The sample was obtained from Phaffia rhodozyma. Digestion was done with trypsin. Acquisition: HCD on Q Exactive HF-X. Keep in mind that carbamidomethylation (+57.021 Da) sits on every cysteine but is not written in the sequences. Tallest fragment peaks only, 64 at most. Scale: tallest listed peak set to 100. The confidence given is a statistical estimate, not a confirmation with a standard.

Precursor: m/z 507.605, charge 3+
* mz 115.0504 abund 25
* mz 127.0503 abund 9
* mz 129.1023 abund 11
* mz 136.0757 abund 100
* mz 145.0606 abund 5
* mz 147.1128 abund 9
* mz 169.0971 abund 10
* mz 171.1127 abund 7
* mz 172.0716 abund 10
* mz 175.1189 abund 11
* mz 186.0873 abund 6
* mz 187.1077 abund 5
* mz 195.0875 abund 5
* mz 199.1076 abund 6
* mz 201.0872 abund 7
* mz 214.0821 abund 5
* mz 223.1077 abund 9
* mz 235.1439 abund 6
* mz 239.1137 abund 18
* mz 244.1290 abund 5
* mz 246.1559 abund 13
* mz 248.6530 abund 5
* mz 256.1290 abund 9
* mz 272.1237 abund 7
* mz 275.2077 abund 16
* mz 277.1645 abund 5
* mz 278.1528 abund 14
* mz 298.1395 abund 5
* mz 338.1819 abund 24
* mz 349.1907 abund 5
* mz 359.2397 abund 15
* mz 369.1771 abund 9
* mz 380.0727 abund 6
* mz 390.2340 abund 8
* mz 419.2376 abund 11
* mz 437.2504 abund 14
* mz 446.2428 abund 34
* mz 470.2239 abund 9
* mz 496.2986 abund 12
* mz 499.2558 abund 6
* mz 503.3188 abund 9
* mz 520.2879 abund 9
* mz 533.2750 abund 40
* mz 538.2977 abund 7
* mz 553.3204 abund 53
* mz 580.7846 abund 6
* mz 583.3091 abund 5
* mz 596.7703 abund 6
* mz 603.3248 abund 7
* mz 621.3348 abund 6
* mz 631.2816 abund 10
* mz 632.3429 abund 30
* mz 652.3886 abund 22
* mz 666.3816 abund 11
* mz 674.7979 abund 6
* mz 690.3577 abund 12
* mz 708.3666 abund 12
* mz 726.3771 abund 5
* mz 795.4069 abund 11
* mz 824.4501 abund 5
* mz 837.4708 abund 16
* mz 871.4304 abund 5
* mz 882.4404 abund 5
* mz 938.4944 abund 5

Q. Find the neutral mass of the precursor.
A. 1519.793 Da, which is the difference m/z − 1.00728 multiplied by 3.

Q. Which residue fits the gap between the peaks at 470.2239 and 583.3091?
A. A residue mass of 113.0841, that of leucine or isoleucine (L/I), matches the observed gap of 113.0852.

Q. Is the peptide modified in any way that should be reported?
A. No reportable modification.

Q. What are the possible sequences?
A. {"TPAEAINGTYIDKK": 0.99}

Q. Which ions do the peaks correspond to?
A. 129.1023 y1-H2O; 136.0757 immonium Y; 147.1128 y1; 171.1127 a2; 187.1077 y3-NH3++; 199.1076 b2; 272.1237 int(AEA); 275.2077 y2; 298.1395 int(PAE); 369.1771 int(PAEA); 390.2340 y3; 470.2239 b5; 503.3188 y4; 583.3091 b6; 666.3816 y5; 824.4501 y7; 938.4944 y8